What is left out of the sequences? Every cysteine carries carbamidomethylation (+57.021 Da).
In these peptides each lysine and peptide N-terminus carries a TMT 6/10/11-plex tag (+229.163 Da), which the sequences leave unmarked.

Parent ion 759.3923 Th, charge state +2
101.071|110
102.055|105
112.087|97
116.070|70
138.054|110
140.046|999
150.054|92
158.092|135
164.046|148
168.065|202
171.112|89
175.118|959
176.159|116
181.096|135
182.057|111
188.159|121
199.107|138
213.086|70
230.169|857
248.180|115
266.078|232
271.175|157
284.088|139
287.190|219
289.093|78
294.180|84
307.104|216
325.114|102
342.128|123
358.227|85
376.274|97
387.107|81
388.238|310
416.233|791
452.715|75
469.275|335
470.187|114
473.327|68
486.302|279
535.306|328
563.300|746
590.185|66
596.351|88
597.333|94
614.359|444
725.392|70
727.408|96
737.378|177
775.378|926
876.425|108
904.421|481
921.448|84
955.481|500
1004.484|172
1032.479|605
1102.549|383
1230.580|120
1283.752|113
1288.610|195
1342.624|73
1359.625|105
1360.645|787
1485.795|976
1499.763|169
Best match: GEFPDEQPTIR - firm, 99%
Theoretical neutral mass: 1516.7725 Da; Precursor error: -1.6 ppm; Intensity explained: 62%; Bond coverage: 8 of 10; Taxon: Nematostella vectensis; Measured neutral mass: 1516.770 Da
Explained peaks: y1 at 175.118, y4 at 486.302, y5 at 614.359, y8 at 955.481, y9 at 1102.549, b1 at 287.190, b2 at 416.233, b3 at 563.300, b5 at 775.378, b6 at 904.421, b7 at 1032.479, b9 at 1230.580, y1-NH3 at 158.092, y2-NH3 at 271.175, y4-NH3 at 469.275, y5-H2O at 596.351, y5-NH3 at 597.333, y6-H2O at 725.392, a2 at 388.238, a3 at 535.306, a6 at 876.425, a7 at 1004.484, int PT-CO at 171.112, int PT-H2O at 181.096, int PT at 199.107, int PD at 213.086, int PDE at 342.128, int PDEQ at 470.187, Q immonium at 101.071, E immonium at 102.055, R-NH3 immonium at 112.087, cleaved tag at 230.169

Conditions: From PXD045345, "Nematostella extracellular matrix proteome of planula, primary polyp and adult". The biological material was derived from Nematostella vectensis. Recorded for this sample: material: decellularized mesoglea (extracellular matrix). Digestion: trypsin. Instrument for these spectra: Q Exactive.